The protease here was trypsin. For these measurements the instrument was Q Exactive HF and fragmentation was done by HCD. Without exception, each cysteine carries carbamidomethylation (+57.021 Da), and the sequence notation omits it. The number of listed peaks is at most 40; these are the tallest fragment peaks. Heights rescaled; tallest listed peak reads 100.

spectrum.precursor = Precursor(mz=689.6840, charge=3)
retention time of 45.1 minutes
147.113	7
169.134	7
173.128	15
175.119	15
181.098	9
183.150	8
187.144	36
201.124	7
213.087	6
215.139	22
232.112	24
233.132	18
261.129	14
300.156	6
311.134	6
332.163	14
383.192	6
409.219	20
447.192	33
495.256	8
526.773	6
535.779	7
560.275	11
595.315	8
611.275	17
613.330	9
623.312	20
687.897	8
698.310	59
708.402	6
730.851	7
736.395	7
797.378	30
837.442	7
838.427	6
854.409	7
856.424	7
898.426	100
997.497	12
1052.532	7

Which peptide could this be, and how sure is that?
TLAQQALENTVTVSSDAYR
Probability: 99%

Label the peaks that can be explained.
173.128 int. TV-CO, 175.119 y1, 187.144 a2, 201.124 int. TV, 215.139 b2, 409.219 y3, 595.315 b6-H2O, 611.275 y5, 613.330 b6, 698.310 y6, 708.402 b7-H2O, 797.378 y7, 837.442 b8-H2O, 838.427 b8-NH3, 898.426 y8, 997.497 y9, 1052.532 b10-H2O

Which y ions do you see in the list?
y1, y3, y5, y6, y7, y8 and y9.